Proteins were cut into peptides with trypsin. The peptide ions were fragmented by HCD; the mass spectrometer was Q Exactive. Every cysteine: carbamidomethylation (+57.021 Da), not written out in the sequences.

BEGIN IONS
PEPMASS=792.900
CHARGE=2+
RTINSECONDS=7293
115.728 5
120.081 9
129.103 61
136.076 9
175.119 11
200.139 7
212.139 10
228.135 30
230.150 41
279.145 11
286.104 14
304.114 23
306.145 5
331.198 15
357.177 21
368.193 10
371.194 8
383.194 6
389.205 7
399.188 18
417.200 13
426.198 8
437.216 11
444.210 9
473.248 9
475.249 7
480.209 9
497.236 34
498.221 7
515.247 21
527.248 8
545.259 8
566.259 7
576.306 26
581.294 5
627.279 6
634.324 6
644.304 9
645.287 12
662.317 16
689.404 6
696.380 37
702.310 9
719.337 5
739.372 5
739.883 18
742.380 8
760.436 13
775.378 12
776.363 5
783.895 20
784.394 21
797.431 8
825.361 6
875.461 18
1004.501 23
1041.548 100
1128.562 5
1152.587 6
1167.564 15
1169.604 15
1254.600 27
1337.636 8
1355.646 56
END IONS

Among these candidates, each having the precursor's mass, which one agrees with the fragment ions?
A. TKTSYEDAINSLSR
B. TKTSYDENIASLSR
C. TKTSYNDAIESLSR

TKTSYEDAINSLSR, listed as A. The counts of b and y ions that match are 15 for A, 12 for B and 10 for C.

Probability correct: 99%
Peak labels:
| m/z | ion |
|---|---|
| 1355.646 | y12 |
| 230.150 | b2 |
| 1254.600 | y11 |
| 576.306 | y5 |
| 1004.501 | y9 |
| 784.394 | p-NH3(2+) |
| 783.895 | p-H2O(2+) |
| 875.461 | y8 |
| 662.317 | b12(2+) |
| 1167.564 | y10 |
| 331.198 | b3 |
| 760.436 | y7 |
| 175.119 | y1 |
| 212.139 | b2-H2O |
| 136.076 | imm(Y) |
| 1337.636 | y12-H2O |
| 742.380 | y13(2+) |
| 689.404 | y6 |
| 825.361 | b7 |
| 581.294 | b5 |
Further peaks fit a co-eluting peptide: SDTIQPFTPGGAPAAR [z=2] - b3 304.114, b4 417.200, b5 545.259, y8 696.380, y9 797.431, y11 1041.548, y12 1169.604